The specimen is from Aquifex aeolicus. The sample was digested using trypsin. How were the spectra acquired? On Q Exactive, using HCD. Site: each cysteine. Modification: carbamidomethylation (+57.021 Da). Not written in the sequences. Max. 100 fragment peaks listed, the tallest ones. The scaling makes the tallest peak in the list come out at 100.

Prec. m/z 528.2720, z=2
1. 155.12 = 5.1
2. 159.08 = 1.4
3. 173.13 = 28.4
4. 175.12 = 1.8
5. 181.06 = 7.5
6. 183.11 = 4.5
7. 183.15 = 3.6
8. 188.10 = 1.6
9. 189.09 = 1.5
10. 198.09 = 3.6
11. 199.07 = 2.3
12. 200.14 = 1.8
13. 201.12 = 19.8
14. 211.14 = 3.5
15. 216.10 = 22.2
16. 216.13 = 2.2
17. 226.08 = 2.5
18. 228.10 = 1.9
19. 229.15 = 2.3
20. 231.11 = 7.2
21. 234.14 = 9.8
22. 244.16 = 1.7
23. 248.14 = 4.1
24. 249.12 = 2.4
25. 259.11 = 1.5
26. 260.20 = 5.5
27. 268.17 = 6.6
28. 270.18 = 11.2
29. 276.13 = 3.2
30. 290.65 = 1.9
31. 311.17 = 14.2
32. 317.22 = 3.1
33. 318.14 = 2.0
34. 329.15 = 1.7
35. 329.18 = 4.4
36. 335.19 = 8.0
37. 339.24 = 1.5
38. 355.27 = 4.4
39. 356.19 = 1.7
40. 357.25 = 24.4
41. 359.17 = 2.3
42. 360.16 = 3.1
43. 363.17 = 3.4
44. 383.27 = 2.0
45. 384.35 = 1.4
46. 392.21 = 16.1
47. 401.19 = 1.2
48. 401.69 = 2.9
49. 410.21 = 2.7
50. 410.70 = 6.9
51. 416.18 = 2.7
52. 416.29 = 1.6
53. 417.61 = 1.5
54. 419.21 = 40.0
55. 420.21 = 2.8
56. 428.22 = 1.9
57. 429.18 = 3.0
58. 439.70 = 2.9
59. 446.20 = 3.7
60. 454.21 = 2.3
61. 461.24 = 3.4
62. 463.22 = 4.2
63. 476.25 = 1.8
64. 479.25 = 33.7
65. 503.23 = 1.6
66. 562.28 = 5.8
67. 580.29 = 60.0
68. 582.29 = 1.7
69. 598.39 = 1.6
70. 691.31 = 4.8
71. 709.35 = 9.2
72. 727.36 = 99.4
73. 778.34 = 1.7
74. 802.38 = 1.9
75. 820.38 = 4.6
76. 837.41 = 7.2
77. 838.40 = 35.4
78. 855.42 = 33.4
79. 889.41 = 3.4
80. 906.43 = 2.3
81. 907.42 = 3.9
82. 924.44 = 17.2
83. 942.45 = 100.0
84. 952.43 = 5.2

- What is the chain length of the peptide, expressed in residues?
  10 residues in total.

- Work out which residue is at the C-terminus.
  Lysine, i.e. K.

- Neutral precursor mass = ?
  Result 1054.529 Da; calc: (m/z − 1.00728) × 2.

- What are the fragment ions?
  y2 (234.14) | y3 (335.19) | y4 (392.21) | y5 (479.25) | y6 (580.29) | y6++ (290.65) | y7 (727.36) | y8 (855.42) | y8++ (428.22) | y9 (942.45) | b2 (201.12) | b3 (329.18) | b4 (476.25) | y2-H2O (216.13) | y5-H2O (461.24) | y6-H2O (562.28) | y7-H2O (709.35) | y8-H2O (837.41) | y8-NH3 (838.40) | y8-H2O++ (419.21) | y9-H2O (924.44) | y9-NH3++ (463.22) | b2-H2O (183.11) | b3-H2O (311.17) | a2 (173.13) | internal GT (159.08) | internal SQ-CO (188.10) | internal TS (189.09) | internal SQ-H2O (198.09) | internal SQ (216.10) | internal FT-H2O (231.11) | internal QF-CO (248.14) | internal FT (249.12) | internal QF (276.13) | internal SQF (363.17)

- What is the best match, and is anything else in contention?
  1. ISQFTSGTSK (prob. 99%)

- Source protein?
  Carboxyl-terminal protease (prc, O66985), residues 198 to 207.

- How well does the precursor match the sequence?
  Calculated m/z: 528.2720; error: 0.0 ppm.

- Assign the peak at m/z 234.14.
  Assignment for m/z 234.14: y2, i.e. the last 2 residues (SK), charge 1+.

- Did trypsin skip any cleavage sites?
  Missed sites: 0.